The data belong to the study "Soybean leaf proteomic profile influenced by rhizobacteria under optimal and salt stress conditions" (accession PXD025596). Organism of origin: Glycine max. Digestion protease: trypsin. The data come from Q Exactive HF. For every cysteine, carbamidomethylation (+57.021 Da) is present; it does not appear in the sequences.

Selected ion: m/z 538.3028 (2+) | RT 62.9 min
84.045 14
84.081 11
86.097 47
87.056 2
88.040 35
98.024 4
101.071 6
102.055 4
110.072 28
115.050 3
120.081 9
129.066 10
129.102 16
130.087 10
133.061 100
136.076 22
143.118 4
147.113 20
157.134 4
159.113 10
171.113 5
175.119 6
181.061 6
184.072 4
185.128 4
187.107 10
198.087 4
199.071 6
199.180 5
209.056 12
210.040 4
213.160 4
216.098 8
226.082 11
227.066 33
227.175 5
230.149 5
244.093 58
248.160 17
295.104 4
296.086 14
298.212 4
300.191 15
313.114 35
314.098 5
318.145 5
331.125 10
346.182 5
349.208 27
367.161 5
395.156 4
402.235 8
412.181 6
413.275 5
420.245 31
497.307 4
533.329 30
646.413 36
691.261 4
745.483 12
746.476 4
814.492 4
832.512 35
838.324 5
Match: DQSVLLATTK (high)
Modifications: none
Precursor mass error: -1.0 ppm
Cleavages seen: 8 of 9
Observed mass: 1074.591 Da
Fragment annotation:
84.045: Imm-Q-NH3
84.081: Imm-K-NH3
86.097: Imm-L/I
88.040: a1+
101.071: Imm-Q
129.102: y1-H2O+
130.087: y1-NH3+
147.113: y1+
157.134: internal LA-CO
159.113: internal SV-CO
185.128: internal LA
187.107: internal SV
199.180: internal LL-CO
213.160: internal VL
216.098: a2+
226.082: b2-H2O+
227.066: b2-NH3+
227.175: internal LL
230.149: y2-H2O+
244.093: b2+
248.160: y2+
298.212: internal LLA
300.191: internal SVL
313.114: b3-H2O+
314.098: b3-NH3+
331.125: b3+
349.208: y3+
402.235: y4-H2O+
412.181: b4-H2O+
413.275: internal SVLL
420.245: y4+
533.329: y5+
646.413: y6+
745.483: y7+
832.512: y8+